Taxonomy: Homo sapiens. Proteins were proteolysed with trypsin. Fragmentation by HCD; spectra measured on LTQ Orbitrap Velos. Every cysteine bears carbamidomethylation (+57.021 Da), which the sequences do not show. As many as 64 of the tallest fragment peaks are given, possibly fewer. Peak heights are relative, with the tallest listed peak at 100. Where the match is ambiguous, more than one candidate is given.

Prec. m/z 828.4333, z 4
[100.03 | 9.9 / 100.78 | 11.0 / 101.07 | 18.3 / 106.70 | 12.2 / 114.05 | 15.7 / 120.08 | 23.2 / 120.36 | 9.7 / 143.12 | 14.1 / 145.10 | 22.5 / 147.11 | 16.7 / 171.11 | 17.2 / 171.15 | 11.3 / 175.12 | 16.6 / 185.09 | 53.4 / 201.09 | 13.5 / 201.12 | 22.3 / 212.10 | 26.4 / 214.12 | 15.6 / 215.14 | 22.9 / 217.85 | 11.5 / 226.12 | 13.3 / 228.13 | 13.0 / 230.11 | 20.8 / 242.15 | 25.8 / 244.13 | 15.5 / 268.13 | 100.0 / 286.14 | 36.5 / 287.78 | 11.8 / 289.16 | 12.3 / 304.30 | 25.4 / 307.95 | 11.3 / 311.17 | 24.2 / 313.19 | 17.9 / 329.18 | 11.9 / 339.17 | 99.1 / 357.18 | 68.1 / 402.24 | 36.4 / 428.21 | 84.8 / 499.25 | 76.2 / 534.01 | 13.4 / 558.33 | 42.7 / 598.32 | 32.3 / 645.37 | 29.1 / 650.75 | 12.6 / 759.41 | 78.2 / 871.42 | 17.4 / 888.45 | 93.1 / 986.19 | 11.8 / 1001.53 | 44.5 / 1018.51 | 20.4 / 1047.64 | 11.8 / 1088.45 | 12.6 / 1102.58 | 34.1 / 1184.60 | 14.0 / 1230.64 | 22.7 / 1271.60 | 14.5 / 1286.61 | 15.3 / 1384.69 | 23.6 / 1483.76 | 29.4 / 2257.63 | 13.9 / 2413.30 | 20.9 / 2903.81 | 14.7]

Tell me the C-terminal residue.
Arginine [R].

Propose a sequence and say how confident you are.
[Acetyl]-AATAAAVVAEEDTELRDLLVQTLENSGVLNR [0.99]

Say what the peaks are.
  175.12 y1 +R
  289.16 y2 +N
  402.24 y3 +L
  558.33 y5 +GV
  645.37 y6 +S
  759.41 y7 +N
  888.45 y8 +E
  1001.53 y9 +L
  1102.58 y10 +T
  1230.64 y11 +Q
  114.05 b1 +[Acetyl]-A
  185.09 b2 +A
  286.14 b3 +T
  357.18 b4 +A
  428.21 b5 +A
  499.25 b6 +A
  598.32 b7 +V
  871.42 y8-NH3
  268.13 b3-H2O
  339.17 b4-H2O
  329.18 a4
  143.12 int(AV-CO)
  171.11 int(AV)
  201.09 int(AE)
  212.10 int(QT-H2O)
  214.12 int(AAA)
  215.14 int(TL)
  226.12 int(ATA-H2O)
  228.13 int(VQ)
  230.11 int(QT)
  242.15 int(AAV)
  244.13 int(ATA)
  313.19 int(AAAV)
  101.07 imm(Q)